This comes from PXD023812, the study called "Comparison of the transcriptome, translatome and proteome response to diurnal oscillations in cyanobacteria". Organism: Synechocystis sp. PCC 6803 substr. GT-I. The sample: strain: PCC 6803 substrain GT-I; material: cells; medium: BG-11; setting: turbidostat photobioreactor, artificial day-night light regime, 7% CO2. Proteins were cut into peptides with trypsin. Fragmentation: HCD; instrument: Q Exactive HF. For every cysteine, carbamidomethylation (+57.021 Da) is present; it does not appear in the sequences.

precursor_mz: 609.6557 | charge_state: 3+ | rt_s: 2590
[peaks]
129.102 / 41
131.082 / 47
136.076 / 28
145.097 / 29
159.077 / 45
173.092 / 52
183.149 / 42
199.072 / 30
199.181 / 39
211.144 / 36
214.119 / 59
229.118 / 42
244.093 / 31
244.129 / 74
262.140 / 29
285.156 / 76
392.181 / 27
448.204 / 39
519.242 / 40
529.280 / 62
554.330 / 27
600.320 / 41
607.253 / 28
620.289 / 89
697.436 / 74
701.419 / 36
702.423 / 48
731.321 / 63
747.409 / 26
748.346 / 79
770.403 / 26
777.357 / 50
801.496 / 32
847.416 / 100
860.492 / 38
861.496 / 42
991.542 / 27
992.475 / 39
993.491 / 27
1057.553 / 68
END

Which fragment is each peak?
- 129.102: y1-H2O
- 145.097: TA-CO internal
- 173.092: TA internal
- 183.149: PL-CO internal
- 211.144: PL internal
- 214.119: b2
- 244.129: y2-H2O
- 262.140: y2
- 285.156: b3
- 448.204: y4
- 519.242: y5
- 529.280: y10++
- 554.330: b6
- 620.289: y6
- 731.321: y7-NH3
- 748.346: y7
- 770.403: b8
- 847.416: y8
- 1057.553: y10

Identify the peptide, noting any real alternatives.
VNALGVSEPLVQTAGEDK (secure)